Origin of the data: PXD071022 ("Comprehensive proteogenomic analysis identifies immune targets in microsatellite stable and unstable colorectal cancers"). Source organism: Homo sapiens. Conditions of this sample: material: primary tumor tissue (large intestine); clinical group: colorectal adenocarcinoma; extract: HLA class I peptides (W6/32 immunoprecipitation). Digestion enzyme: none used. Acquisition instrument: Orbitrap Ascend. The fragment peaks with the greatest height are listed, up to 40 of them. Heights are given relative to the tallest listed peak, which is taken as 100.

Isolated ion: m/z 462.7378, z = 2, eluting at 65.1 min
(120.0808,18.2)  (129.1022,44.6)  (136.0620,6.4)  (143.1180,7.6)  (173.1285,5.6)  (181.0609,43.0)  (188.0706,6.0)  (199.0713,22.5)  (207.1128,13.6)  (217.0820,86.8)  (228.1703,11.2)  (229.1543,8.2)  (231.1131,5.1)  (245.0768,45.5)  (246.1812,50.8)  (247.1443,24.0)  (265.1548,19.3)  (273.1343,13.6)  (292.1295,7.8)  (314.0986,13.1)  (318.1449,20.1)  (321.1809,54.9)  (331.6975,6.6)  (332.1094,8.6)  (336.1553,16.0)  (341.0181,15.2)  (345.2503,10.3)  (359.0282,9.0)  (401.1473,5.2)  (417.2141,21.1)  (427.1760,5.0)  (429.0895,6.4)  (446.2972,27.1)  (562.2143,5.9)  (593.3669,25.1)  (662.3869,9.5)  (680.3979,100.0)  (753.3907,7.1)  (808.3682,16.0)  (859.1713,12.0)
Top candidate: DESFTVKV (prob. 0.99)
Formula: C41H65N9O15 | Monoisotopic mass: 923.4600 Da | Precursor error: +1.1 ppm | Matched intensity: 56% | Backbone bonds with an ion: 5 of 7 | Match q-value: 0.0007 | Protein match: Macrophage-stimulating protein receptor (MST1R, Q04912) | Order taken from the database: D1-E2, K7-V8
What each peak is: 246.18 -> y2, 345.25 -> y3, 446.30 -> y4, 593.37 -> y5, 680.40 -> y6, 245.08 -> b2, 332.11 -> b3, 228.17 -> y2-H2O, 229.15 -> y2-NH3, 662.39 -> y6-H2O, 331.70 -> y6-H2O^2, 314.10 -> b3-H2O, 562.21 -> b5-H2O, 217.08 -> a2, 318.14 -> SFT-H2O internal, 336.16 -> SFT internal, 120.08 -> immonium F